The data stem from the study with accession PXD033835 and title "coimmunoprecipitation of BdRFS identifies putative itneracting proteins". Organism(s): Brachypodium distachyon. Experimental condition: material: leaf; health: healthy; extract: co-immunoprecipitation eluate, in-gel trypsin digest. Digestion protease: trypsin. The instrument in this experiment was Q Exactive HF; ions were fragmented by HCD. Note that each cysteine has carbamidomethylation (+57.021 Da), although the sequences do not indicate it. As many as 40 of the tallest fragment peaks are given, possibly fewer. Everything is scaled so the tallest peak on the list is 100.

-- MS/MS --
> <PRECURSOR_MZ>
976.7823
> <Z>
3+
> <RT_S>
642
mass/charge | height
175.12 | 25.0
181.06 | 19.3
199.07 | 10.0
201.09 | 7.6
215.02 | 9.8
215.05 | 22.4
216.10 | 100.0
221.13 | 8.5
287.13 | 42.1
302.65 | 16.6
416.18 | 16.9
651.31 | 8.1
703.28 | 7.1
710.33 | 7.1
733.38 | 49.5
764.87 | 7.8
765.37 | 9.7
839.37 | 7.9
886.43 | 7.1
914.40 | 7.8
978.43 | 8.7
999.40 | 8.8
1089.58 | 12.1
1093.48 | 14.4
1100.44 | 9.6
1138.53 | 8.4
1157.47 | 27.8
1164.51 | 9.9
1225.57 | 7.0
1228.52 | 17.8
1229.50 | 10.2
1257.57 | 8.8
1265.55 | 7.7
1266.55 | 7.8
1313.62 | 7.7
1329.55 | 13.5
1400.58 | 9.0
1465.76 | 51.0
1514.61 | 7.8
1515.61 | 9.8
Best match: SQAETGEIKGHYLNATAGTCEEM[+15.9949]MKR
Match confidence: 0.50
Next best: SQAETGEIKGHYLNATAGTCEEMM[+15.9949]KR 0.50
These differ only in where the modification sits.
Fragment annotation (first sequence):
175.12: y1
710.33: y5
839.37: y6
999.40: y7
1100.44: y8
1157.47: y9
1228.52: y10
1329.55: y11
1400.58: y12
1514.61: y13
216.10: b2
287.13: b3
416.18: b4
703.28: b7
1138.53: b11
651.31: b12(2+)
764.87: b14(2+)
886.43: b17(2+)
1093.48: y9-CH4SO
1164.51: y10-CH4SO
1265.55: y11-CH4SO
199.07: b2-NH3
201.09: internal-AE
765.37: b14(2+)+i
1266.55: y11-CH4SO+i
1515.61: y13+i